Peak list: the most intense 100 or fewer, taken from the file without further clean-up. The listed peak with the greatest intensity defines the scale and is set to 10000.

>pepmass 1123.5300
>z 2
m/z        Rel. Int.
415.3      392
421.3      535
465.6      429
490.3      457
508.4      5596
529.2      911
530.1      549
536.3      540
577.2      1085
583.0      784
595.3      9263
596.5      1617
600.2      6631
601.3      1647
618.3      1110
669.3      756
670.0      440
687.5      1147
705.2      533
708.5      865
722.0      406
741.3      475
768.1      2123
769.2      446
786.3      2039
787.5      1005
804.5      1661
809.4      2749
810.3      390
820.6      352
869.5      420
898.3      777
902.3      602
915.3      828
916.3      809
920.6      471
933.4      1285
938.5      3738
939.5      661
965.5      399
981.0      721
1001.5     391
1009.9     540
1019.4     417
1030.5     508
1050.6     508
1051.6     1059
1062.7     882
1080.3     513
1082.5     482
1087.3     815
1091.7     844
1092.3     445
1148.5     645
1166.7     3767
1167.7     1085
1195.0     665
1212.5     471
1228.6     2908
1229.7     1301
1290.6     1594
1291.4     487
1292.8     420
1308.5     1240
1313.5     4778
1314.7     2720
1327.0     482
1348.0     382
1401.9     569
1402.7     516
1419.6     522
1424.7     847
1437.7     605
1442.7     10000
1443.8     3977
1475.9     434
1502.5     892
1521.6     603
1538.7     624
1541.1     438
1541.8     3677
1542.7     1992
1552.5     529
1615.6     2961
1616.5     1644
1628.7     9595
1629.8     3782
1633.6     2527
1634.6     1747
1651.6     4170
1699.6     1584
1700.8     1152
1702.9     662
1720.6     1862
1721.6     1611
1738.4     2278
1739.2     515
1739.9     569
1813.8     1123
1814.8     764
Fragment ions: 508.4 is y4 | 595.3 is y5 | 708.5 is y6 | 809.4 is y7 | 938.5 is y8 | 1051.6 is y9 | 1166.7 is y10 | 1313.5 is y11 | 1442.7 is y12 | 722.0 is y12++ | 1541.8 is y13 | 1628.7 is y14 | 1699.6 is y15 | 1813.8 is y16 | 981.0 is y17++ | 1030.5 is y18++ | 618.3 is b6 | 705.2 is b7 | 804.5 is b8 | 933.4 is b9 | 1080.3 is b10 | 1308.5 is b12 | 1437.7 is b13 | 1538.7 is b14 | 1651.6 is b15 | 490.3 is y4-H2O | 577.2 is y5-H2O | 1148.5 is y10-H2O | 1424.7 is y12-H2O | 415.3 is b4-H2O | 529.2 is b5-H2O | 600.2 is b6-H2O | 786.3 is b8-H2O | 915.3 is b9-H2O | 1290.6 is b12-H2O | 1419.6 is b13-H2O | 1521.6 is b14-NH3 | 1633.6 is b15-H2O | 1720.6 is b16-H2O | 596.5 is y5 13C | 787.5 is b8-H2O 13C | 810.3 is y7 13C | 939.5 is y8 13C | 1167.7 is y10 13C | 1314.7 is y11 13C | 1443.8 is y12 13C | 1542.7 is y13 13C | 1629.8 is y14 13C | 1634.6 is b15-H2O 13C | 1700.8 is y15 13C | 1721.6 is b16-H2O 13C | 1814.8 is y16 13C
What it could be:
#1 EGVM[Oxidation]NASVEFDIETLSPTYK | 0.99
Mods: oxidation on M4 | Elemental formula: C98H152N22O36S | Theoretical neutral mass: 2245.0460 Da | Mass error: -0.3 ppm | Share of listed intensity explained: 75% | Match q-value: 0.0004 | Protein: Putative endonuclease MutS2 (mutSB, P94545) | Position in protein: 461-480 | Organism: Bacillus subtilis | Precursor neutral mass: 2245.045 Da

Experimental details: The sample analysed here came from Bacillus subtilis subsp. subtilis str. 168. The sample: strain: 168; material: cells; medium: LB; extract: anti-FLAG affinity pull-down, in-gel tryptic digest. Peptides were produced with trypsin as the protease. Mass spectrometer: Q Exactive Plus. MS2 resolution: low (0.5 m/z tolerance).